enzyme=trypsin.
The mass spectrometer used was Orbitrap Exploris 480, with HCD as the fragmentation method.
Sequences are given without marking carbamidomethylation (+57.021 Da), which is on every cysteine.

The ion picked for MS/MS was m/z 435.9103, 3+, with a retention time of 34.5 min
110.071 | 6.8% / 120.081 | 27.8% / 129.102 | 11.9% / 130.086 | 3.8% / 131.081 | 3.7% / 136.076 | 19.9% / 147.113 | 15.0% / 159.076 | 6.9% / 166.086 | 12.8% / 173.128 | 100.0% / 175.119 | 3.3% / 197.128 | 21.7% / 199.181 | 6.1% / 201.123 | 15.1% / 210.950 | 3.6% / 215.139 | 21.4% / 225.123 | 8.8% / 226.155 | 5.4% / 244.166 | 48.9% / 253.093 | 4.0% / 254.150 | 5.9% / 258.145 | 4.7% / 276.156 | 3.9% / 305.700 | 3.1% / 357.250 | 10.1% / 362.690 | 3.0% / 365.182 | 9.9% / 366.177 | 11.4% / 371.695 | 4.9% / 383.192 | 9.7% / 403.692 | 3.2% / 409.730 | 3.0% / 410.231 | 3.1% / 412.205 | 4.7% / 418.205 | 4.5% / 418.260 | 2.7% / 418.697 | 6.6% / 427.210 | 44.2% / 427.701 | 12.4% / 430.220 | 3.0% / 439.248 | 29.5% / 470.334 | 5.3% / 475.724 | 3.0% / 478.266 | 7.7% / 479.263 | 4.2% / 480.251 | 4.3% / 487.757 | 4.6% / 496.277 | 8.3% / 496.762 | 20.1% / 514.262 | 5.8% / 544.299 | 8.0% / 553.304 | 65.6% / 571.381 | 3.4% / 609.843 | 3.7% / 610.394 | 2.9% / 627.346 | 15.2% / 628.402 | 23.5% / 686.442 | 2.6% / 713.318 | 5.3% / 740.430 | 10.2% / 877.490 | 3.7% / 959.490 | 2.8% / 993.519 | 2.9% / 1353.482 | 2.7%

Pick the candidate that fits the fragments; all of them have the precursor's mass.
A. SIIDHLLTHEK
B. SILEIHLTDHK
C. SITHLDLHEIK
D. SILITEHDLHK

Which one? A, SIIDHLLTHEK.

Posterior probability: 0.99
Ion assignments:
| m/z | ion |
|---|---|
| 173.128 | a2 |
| 553.304 | y9 2+ |
| 439.248 | y7 2+ |
| 197.128 | int(LT-H2O) |
| 215.139 | int(LT) |
| 496.762 | y8 2+ |
| 627.346 | y5 |
| 201.123 | b2 |
| 147.113 | y1 |
| 129.102 | y1-H2O |
| 366.177 | int(IDH) |
| 740.430 | y6 |
| 544.299 | y9-H2O 2+ |
| 110.071 | H immonium |
| 514.262 | y4 |
| 258.145 | y2-H2O |
| 487.757 | y8-H2O 2+ |
| 479.263 | int(IIDH) |
| 253.093 | int(DH) |
| 276.156 | y2 |
| 130.086 | y1-NH3 |
| 877.490 | y7 |
| 609.843 | y10 2+ |